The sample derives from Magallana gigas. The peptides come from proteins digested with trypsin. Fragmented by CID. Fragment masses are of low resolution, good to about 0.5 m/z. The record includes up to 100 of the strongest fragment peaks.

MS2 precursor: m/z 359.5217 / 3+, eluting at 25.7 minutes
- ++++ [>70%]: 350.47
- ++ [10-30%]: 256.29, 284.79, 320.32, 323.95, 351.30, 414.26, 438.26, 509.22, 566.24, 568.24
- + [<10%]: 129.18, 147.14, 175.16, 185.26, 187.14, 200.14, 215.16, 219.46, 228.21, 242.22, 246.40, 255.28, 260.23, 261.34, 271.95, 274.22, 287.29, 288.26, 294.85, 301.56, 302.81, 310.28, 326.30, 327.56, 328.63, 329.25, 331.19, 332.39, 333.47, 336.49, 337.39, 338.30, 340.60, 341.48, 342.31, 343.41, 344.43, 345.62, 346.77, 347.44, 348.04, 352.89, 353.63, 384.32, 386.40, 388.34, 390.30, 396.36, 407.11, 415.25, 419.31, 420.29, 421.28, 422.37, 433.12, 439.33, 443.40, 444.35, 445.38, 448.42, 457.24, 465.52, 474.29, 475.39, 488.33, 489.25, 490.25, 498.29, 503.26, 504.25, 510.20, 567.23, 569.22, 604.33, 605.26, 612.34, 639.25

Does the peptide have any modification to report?
No.

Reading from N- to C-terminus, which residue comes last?
Lysine, written K.

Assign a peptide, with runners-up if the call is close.
  HIYPGAQYK [0.99]

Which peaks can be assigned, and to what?
310.28 y2; 438.26 y3; 509.22 y4; 255.28 y4++; 566.24 y5; 256.29 b4++; 568.24 b5; 284.79 b5++; 320.32 b6++; 439.33 y3 isotope; 510.20 y4 isotope; 567.23 y5 isotope; 569.22 b5 isotope

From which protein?
protein-tyrosine-phosphatase (A0A8W8J8L1), residues 396 to 404.

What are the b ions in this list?
b4, b5 and b6.